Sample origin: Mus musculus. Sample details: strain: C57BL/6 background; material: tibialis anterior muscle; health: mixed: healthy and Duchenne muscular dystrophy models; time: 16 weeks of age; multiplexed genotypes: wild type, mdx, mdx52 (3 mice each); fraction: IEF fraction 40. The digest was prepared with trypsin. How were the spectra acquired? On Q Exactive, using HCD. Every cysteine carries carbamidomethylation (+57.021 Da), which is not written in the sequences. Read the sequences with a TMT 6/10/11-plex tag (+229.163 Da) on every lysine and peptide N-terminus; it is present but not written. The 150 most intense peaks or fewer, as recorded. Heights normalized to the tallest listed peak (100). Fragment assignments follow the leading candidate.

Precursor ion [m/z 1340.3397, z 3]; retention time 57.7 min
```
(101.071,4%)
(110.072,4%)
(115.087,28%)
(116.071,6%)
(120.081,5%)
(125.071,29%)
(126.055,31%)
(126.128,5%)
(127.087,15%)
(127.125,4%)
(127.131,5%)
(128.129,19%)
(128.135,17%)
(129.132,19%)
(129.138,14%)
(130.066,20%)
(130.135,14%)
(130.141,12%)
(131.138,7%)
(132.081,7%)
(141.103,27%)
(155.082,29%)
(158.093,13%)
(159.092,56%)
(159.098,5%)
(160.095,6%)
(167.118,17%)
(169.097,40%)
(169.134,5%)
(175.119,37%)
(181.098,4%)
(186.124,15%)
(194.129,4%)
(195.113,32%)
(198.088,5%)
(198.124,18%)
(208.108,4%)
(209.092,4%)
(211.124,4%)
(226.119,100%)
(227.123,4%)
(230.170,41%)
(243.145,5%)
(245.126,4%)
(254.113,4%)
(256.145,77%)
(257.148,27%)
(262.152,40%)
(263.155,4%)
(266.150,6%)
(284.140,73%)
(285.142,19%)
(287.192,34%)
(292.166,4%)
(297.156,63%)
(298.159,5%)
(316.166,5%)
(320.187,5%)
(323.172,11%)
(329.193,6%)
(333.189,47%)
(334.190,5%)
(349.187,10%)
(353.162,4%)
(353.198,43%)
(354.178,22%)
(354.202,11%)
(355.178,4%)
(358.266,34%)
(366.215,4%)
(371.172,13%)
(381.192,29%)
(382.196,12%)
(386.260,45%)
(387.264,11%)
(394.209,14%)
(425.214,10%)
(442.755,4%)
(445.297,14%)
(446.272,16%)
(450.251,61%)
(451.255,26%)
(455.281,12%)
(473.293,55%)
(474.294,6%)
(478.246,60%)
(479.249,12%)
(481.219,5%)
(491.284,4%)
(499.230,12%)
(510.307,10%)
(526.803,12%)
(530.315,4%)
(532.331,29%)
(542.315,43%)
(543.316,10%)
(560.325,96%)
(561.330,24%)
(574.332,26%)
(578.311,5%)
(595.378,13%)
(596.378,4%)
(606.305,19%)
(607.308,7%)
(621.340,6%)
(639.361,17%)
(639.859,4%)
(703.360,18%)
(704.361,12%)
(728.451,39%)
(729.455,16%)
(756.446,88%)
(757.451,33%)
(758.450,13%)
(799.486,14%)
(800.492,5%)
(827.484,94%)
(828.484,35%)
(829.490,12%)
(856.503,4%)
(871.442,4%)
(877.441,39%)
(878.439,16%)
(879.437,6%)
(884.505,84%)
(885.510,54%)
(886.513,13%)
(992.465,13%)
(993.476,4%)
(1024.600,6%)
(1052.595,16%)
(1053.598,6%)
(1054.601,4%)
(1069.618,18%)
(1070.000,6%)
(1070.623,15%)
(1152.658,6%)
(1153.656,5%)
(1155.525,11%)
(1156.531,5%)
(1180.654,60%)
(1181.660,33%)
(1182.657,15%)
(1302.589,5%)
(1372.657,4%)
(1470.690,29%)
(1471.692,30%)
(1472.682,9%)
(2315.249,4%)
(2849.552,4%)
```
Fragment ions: 175.119: y1 | 262.152: y2 | 333.189: y3 | 446.272: y4 | 574.332: y5 | 877.441: y8 | 992.465: y9 | 1155.525: y10 | 1302.589: y11 | 1470.690: y13 | 287.192: b1 | 386.260: b2 | 473.293: b3 | 560.325: b4 | 756.446: b6 | 827.484: b7 | 884.505: b8 | 1052.595: b10 | 1180.654: b11 | 158.093: y1-NH3 | 245.126: y2-NH3 | 455.281: b3-H2O | 542.315: b4-H2O | 639.361: b5-H2O | 358.266: a2 | 445.297: a3 | 532.331: a4 | 728.451: a6 | 799.486: a7 | 1024.600: a10 | 1152.658: a11 | 127.087: internal GP-CO | 141.103: internal PA-CO | 155.082: internal GP | 167.118: internal PP-CO | 169.097: internal PA | 195.113: internal PP | 198.124: internal QP-CO | 226.119: internal QP | 256.145: internal PW-CO | 266.150: internal PAP | 284.140: internal PW | 292.166: internal PPP | 297.156: internal PAQ | 316.166: internal PAF | 323.172: internal QPP | 353.162: internal PWS-H2O | 354.178: internal GPAQ | 355.178: internal APW | 371.172: internal PWS | 381.192: internal PPW | 394.209: internal PAQP | 478.246: internal PPPW | 499.230: internal PWSQ | 606.305: internal PPWPQ | 703.360: internal PPPWPQ | 101.071: immonium Q | 120.081: immonium F | 159.092: immonium W | 230.170: intact tag | 126.128: tag reporter | 127.125: tag reporter | 127.131: tag reporter | 128.129: tag reporter | 128.135: tag reporter | 129.132: tag reporter | 129.138: tag reporter | 130.135: tag reporter | 130.141: tag reporter | 131.138: tag reporter | 160.095: immonium W M+1 | 227.123: internal QP M+1 | 257.148: internal PW-CO M+1 | 263.155: y2 M+1 | 285.142: internal PW M+1 | 298.159: internal PAQ M+1 | 334.190: y3 M+1 | 382.196: internal PPW M+1 | 387.264: b2 M+1 | 474.294: b3 M+1 | 479.249: internal PPPW M+1 | 543.316: b4-H2O M+1 | 561.330: b4 M+1 | 607.308: internal PPWPQ M+1 | 704.361: internal PPPWPQ M+1 | 729.455: a6 M+1 | 757.451: b6 M+1 | 758.450: b6 M+2 | 800.492: a7 M+1 | 828.484: b7 M+1 | 829.490: b7 M+2 | 878.439: y8 M+1 | 879.437: y8 M+2 | 885.510: b8 M+1 | 886.513: b8 M+2 | 993.476: y9 M+1 | 1053.598: b10 M+1 | 1054.601: b10 M+2 | 1153.656: a11 M+1 | 1156.531: y10 M+1 | 1181.660: b11 M+1 | 1182.657: b11 M+2 | 1471.692: y13 M+1
Best hit: GVSSPVAGPAQPPPWPQPAPWSQPAFYDSSEQIASR (confidence 0.99)
Elemental formula: C181[13C]4H269N46[15N]O54
Precursor mass error: +3.0 ppm
Share of listed intensity explained: 83%
Bonds covered: 19 of 35
Organism: Mus musculus
Observed mass: 4017.997 Da